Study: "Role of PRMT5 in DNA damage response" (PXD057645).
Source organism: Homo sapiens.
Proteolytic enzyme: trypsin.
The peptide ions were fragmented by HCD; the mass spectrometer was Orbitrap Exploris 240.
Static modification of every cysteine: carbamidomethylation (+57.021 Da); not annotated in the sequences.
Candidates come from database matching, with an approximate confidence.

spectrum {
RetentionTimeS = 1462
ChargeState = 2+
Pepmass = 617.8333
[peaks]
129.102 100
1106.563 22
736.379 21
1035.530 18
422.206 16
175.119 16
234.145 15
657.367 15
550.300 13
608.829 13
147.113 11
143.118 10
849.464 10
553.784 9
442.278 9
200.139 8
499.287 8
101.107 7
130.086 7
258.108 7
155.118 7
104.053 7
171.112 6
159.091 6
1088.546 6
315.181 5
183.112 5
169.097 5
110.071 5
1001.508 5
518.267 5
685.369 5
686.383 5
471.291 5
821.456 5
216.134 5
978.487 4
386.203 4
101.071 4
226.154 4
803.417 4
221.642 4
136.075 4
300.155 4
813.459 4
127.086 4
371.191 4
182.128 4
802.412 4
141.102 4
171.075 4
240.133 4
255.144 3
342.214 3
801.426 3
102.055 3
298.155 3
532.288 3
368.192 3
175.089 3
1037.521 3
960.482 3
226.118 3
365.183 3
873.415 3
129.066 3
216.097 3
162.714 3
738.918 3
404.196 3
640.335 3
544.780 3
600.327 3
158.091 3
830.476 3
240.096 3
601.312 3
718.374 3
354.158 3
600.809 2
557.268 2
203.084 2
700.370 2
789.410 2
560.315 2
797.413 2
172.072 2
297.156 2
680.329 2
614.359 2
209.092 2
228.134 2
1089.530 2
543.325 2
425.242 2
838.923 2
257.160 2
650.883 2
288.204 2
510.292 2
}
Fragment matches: 147.113 [y1 +K], 234.145 [y2 +S], 365.183 [y3 +M], 422.206 [y4 +G], 550.300 [y5 +K], 736.379 [y6 +W], 849.464 [y7 +I], 1035.530 [y9 +GE], 518.267 [y9 2+], 1106.563 [y10 +A], 553.784 [y10 2+], 200.139 [b2 +KA], 257.160 [b3 +G], 386.203 [b4 +E], 499.287 [b5 +I], 685.369 [b6 +W], 813.459 [b7 +K], 1088.546 [b10 +GMS], 544.780 [b10 2+], 129.102 [y1-H2O], 130.086 [y1-NH3], 216.134 [y2-H2O], 404.196 [y4-H2O], 532.288 [y5-H2O], 718.374 [y6-H2O], 1089.530 [y10-NH3], 182.128 [b2-H2O], 183.112 [b2-NH3], 240.133 [b3-NH3], 368.192 [b4-H2O], 101.107 [a1], 471.291 [a5], 657.367 [a6], 608.829 [precursor-H2O 2+], 101.071 [internal AG-CO], 129.066 [internal AG], 240.096 [internal AGE-H2O], 258.108 [internal AGE], 300.155 [internal GEI], 315.181 [internal WK], 371.191 [internal AGEI], 102.055 [imm(E)], 104.053 [imm(M)], 159.091 [imm(W)]
Matches:
  KAGEIWKGMSK - near certain
Formula: C55H91N15O15S | Monoisotopic mass: 1233.6540 Da | Matched intensity: 66% | Cleavages seen: 10 of 10 | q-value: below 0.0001